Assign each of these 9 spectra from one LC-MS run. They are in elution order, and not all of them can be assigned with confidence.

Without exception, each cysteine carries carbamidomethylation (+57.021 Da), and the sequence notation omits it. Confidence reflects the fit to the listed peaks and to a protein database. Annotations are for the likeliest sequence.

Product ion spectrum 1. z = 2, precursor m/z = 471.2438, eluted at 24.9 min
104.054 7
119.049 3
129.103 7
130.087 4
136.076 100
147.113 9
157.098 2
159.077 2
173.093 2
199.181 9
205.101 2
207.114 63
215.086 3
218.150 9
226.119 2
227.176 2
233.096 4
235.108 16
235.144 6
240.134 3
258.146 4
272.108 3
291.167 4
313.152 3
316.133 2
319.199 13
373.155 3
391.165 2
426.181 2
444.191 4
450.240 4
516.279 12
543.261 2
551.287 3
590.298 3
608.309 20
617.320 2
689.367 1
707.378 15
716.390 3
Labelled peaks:
147.113 → y1 +K
218.150 → y2 +A
319.199 → y3 +T
450.240 → y4 +M
551.287 → y5 +T
608.309 → y6 +G
707.378 → y7 +V
235.108 → b2 +AY
129.103 → y1-H2O
130.087 → y1-NH3
590.298 → y6-H2O
689.367 → y7-H2O
207.114 → a2
157.098 → int VG
159.077 → int GT
173.093 → int TA
205.101 → int TM-CO
215.086 → int TM-H2O
233.096 → int TM
240.134 → int VGT-H2O
258.146 → int VGT
391.165 → int GTMT
104.054 → imm M
136.076 → imm Y
Best match: AYVGTMTAK (confidence 99%)
Monoisotopic mass: 940.4688 Da
Order taken from the database: A1-Y2

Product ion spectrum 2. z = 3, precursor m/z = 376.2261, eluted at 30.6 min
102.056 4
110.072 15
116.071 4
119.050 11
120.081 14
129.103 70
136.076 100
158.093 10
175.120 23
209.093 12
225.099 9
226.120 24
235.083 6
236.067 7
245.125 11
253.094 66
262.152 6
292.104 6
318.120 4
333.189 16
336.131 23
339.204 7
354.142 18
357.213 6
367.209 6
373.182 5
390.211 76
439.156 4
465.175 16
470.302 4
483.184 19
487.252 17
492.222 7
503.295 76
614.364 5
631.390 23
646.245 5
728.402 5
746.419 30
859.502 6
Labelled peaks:
175.120 → y1 +R
333.189 → y3 +TG
470.302 → b4
158.093 → y1-NH3
102.056 → imm E
Best match: KELVNPITGR (confidence 90%)
Monoisotopic mass: 1125.6506 Da
Order taken from the database: K1-V4, N5-I7, T8-G9
Probably co-isolated: DHTEYIDKLGASR, 4+, precursor 376.94. Ions: b2 253.094, y2 262.152, b3 354.142, y4 390.211, b4 483.184, y5 503.295, y6 631.390, b5 646.245, y7 746.419, y8 859.502

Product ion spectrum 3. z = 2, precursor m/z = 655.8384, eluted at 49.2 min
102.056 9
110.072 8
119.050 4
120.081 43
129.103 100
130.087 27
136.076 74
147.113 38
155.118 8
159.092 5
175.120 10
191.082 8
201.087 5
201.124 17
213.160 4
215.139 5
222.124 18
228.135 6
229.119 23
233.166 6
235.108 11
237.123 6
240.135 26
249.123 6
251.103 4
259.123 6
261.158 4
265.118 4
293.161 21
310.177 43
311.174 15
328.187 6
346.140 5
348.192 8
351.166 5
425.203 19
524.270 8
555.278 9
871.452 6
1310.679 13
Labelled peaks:
147.113 → y1 +K
310.177 → y2 +Y
425.203 → y3 +D
524.270 → y4 +V
871.452 → y7 +SFL
240.135 → b2 +(-17.03)-QK
311.174 → b3 +A
129.103 → y1-H2O
130.087 → y1-NH3
222.124 → b2-H2O
293.161 → b3-H2O
201.087 → int AE
213.160 → int LV
233.166 → int FL-CO
235.108 → int SF
261.158 → int FL
328.187 → int LVD
348.192 → int SFL
102.056 → imm E
120.081 → imm F
136.076 → imm Y
Best match: (-17.03)-QKAESFLVDYK (confidence 99%)
Monoisotopic mass: 1309.6554 Da
Order taken from the database: Q1-K2, S5-L7

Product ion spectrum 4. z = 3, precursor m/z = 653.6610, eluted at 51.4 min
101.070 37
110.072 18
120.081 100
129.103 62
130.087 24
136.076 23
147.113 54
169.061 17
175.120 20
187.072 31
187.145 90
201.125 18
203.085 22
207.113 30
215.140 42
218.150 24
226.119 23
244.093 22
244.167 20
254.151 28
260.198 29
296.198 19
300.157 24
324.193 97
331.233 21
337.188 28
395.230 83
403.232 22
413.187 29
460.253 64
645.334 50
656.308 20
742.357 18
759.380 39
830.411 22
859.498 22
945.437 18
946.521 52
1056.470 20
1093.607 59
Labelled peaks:
147.113 → y1 +K
218.150 → y2 +A
403.232 → y5 +GGA
460.253 → y6 +G
645.334 → y8 +GQ
759.380 → y9 +N
830.411 → y10 +A
945.437 → y11 +D
187.072 → b2 +EG
300.157 → b3 +L
129.103 → y1-H2O
130.087 → y1-NH3
201.125 → y2-NH3
742.357 → y9-NH3
1056.470 → y12-NH3
169.061 → b2-H2O
413.187 → b4-H2O
656.308 → b7-H2O
101.070 → imm Q
Best match: EGLMAATVLQDANGQGGGAAK (confidence 99%)
Monoisotopic mass: 1957.9527 Da
Order taken from the database: E1-G2, M4-Q10, G14-Q15, G17-A19

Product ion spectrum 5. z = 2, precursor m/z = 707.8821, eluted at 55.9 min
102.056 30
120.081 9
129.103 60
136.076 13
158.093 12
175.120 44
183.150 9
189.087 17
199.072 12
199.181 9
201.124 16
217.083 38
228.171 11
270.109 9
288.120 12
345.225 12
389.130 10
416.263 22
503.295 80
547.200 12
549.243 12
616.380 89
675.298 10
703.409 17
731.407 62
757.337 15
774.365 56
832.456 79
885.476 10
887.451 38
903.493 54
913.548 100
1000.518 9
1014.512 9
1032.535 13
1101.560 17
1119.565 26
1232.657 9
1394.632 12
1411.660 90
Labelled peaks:
175.120 → y1 +R
703.409 → y7
913.548 → y9 +PI
389.130 → b4
158.093 → y1-NH3
102.056 → imm E
Best match: DSEGLPITAGSLVR (confidence 90%)
Monoisotopic mass: 1413.7464 Da
Order taken from the database: D1-G4, P6-I7, T8-V13
Probably co-isolated: VKTDSNEILSEATDISAGIR, 3+, precursor 707.04. Ions: b2 228.171, y3 345.225, y4 416.263, y5 503.295, y6 616.380, y7 731.407, b7 774.365, y8 832.456, b8 887.451, y9 903.493, y10 1032.535, y11 1119.565

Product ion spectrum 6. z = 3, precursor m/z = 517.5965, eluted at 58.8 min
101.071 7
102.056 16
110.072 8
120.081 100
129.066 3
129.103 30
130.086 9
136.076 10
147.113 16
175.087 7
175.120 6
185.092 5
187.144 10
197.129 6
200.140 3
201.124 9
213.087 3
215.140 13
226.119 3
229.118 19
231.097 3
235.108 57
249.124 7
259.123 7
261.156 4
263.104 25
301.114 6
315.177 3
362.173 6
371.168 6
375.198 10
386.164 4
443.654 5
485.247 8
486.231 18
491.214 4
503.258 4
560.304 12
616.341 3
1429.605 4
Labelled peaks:
147.113 → y1 +K
261.156 → y2 +N
375.198 → y3 +N
503.258 → y4 +Q
616.341 → y5 +L
263.104 → b2 +DF
362.173 → b3 +V
491.214 → b4 +E
129.103 → y1-H2O
130.086 → y1-NH3
485.247 → y4-H2O
486.231 → y4-NH3
235.108 → a2
187.144 → int IT-CO
197.129 → int IT-H2O
201.124 → int VE-CO
213.087 → int TE-H2O
215.140 → int IT
229.118 → int VE
231.097 → int TE
101.071 → imm Q
102.056 → imm E
120.081 → imm F
Best match: DFVEITETLQNNK (confidence 99%)
Monoisotopic mass: 1549.7624 Da
Order taken from the database: D1-F2, I5-T8

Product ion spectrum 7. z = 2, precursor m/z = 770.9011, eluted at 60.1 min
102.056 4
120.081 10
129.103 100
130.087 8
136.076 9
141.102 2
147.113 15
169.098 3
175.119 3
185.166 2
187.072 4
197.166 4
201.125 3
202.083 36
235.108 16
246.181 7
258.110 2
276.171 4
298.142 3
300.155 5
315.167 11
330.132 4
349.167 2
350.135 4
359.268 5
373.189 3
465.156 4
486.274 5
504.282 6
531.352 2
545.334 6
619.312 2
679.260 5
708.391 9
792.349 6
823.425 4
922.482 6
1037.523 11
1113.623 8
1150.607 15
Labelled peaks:
147.113 → y1 +K
246.181 → y2 +V
359.268 → y3 +L
545.334 → y5 +GE
708.391 → y6 +Y
823.425 → y7 +D
922.482 → y8 +V
1037.523 → y9 +D
1150.607 → y10 +L
504.282 → b4
619.312 → b5 +D
129.103 → y1-H2O
130.087 → y1-NH3
373.189 → b3-H2O
486.274 → b4-H2O
235.108 → a2
300.155 → int GEL
330.132 → int DVD
350.135 → int YGE
102.056 → imm E
120.081 → imm F
136.076 → imm Y
Best match: DFKLDVDYGELVK (confidence 99%)
Monoisotopic mass: 1539.7821 Da
Order taken from the database: D1-K3, G9-E10

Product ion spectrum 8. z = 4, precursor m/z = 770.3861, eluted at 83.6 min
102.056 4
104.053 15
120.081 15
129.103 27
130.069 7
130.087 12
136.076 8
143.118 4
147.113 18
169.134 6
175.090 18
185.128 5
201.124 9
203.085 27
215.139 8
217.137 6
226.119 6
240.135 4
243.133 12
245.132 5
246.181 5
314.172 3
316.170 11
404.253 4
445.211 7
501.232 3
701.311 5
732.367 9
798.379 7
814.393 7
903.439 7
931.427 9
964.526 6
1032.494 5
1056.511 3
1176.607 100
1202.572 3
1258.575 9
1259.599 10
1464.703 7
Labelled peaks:
147.113 → y1 +K
246.181 → y2 +V
404.253 → y4 +SA
964.526 → y9
1176.607 → y11 +PD
732.367 → y14++ +ATD
1032.494 → y20++
203.085 → b2 +MA
316.170 → b3 +I
445.211 → b4 +E
129.103 → y1-H2O
130.087 → y1-NH3
175.090 → a2
185.128 → int AI
215.139 → int IE-CO
217.137 → int LM-CO
243.133 → int IE
245.132 → int LM
314.172 → int AIE
102.056 → imm E
104.053 → imm M
120.081 → imm F
Best match: MAIELAEKEGADILMATDPDADRFASAVK (confidence 90%)
Monoisotopic mass: 3077.5049 Da
Order taken from the database: M1-A2, L5-E9, G10-M15, A16-D18, P19-D20, A21-A25, S26-A27

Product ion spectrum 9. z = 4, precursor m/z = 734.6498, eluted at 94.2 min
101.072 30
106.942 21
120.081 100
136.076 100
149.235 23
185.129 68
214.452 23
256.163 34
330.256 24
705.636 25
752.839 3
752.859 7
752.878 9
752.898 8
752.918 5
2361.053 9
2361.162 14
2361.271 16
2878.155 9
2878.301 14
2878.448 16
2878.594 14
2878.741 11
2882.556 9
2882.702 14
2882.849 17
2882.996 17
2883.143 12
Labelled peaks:
185.129 → b2 +IA
256.163 → b3 +A
2361.162 → b22-H2O
101.072 → imm Q
120.081 → imm F
136.076 → imm Y
Best match: IAALDTAEQQLAVLSYGTFEEQLALLK (confidence 60%)

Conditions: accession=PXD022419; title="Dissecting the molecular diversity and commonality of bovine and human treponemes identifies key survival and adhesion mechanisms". The sample: material: cell pellet. The digesting enzyme was trypsin. Acquisition instrument: Q Exactive.